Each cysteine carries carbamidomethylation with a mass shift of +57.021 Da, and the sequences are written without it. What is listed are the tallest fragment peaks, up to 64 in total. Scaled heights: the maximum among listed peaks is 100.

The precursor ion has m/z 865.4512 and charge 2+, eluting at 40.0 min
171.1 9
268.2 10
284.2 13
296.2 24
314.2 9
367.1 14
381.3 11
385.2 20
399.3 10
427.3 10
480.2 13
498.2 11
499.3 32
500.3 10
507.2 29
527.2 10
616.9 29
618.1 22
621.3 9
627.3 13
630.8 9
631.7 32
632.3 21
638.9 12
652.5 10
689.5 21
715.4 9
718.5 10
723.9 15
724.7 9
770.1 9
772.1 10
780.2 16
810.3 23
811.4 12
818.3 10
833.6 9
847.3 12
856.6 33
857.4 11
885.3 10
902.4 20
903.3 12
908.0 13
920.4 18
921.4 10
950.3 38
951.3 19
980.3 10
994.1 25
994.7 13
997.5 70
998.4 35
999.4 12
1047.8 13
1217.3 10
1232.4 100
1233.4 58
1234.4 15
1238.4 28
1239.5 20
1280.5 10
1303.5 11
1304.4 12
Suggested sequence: LTVLAPGQPACDPQPR[Label:13C(6)15N(4)] - 75%
Observed mass: 1728.888 Da
Fragment ions:
b3-H2O 296.2
b3 314.2
a4 399.3
b4 427.3
b5-H2O 480.2
b5 498.2
y4 507.2
y11^2 616.9
b7 or y12^2 652.5
b8 780.2
p-H2O^2 856.6
y8 950.3
y8 M+1 951.3
y11 1232.4
y11 M+1 1233.4
y12 1303.5

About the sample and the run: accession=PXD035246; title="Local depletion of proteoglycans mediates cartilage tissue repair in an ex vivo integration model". Sample organism: Sus scrofa domesticus. Sample details: material: articular cartilage explant; medium: SILAC DMEM with 10% dialyzed FBS, heavy arginine and lysine. The peptides result from digestion with trypsin. Which instrument and fragmentation? Orbitrap Fusion Lumos and HCD. Low-resolution MS/MS; allow 0.5 m/z on fragment masses.